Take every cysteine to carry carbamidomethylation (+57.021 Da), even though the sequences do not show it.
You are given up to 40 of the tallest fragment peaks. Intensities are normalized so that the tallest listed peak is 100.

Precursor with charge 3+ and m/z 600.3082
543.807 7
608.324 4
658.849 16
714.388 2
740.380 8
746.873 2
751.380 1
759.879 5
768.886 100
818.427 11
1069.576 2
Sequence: YVGYTEGGQLTEAVRR
Estimated probability: 90%
Runners-up: none close
Mass error: +1.0 ppm; Intensity explained: 98%; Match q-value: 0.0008; Cleavage: one end was not made by the enzyme; Residues the ladder does not order: G7-R16
Peak annotations: 543.807 [y10++], 608.324 [y11++], 658.849 [y12++], 740.380 [y13++], 768.886 [y14++], 818.427 [y15++], 714.388 [y6-NH3], 1069.576 [y10-NH3], 759.879 [y14-H2O++]

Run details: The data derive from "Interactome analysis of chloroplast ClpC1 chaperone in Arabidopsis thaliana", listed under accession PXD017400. The sample was taken from Arabidopsis thaliana. The sample: material: rosette leaf, StrepTactin affinity eluate. The protein sample was treated with trypsin for digestion. Spectra from Q Exactive.